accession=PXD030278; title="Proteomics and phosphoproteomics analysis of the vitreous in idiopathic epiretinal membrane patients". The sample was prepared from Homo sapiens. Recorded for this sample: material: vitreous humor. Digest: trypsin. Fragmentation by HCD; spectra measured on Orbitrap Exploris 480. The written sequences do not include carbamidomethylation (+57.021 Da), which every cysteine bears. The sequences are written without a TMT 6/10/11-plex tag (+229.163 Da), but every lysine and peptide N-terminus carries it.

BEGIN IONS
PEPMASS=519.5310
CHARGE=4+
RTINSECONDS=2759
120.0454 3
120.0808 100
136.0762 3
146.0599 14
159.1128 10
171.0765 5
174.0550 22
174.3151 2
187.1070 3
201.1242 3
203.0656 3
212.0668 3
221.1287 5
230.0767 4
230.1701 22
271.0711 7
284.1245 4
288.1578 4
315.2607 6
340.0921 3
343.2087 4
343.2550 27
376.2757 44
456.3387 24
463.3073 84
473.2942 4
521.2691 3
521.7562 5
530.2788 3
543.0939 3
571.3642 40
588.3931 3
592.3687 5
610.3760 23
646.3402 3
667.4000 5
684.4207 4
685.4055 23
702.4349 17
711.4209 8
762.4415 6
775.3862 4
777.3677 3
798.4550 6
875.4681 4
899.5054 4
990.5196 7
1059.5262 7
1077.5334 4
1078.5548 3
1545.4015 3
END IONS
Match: LLDNW[Trp->Kynurenin]DSVTSTFSK [probable, 90%]
Modified residues: oxidation to kynurenine on W5
Molecular formula: C87[13C]8H149N19[15N]2O30
Calculated mass: 2074.0988 Da
Precursor error: -1.9 ppm
Share of listed intensity explained: 77%
Bonds covered: 13 of 13
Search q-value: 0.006
Residues the ladder does not order: none
Fragment assignments:
m/z 376.2757: y_1
m/z 463.3073: y_2
m/z 610.3760: y_3
m/z 711.4209: y_4
m/z 798.4550: y_5
m/z 899.5054: y_6
m/z 343.2550: b_1
m/z 456.3387: b_2
m/z 571.3642: b_3
m/z 685.4055: b_4
m/z 875.4681: b_5
m/z 990.5196: b_6
m/z 1077.5334: b_7
m/z 592.3687: y_3-H2O
m/z 667.4000: b_4-H2O
m/z 1059.5262: b_7-H2O
m/z 315.2607: a_1
m/z 159.1128: int. SV-CO
m/z 187.1070: int. SV
m/z 201.1242: int. VT
m/z 203.0656: int. DS
m/z 230.0767: int. DN
m/z 288.1578: int. SVT
m/z 120.0808: imm. F
m/z 230.1701: cleaved tag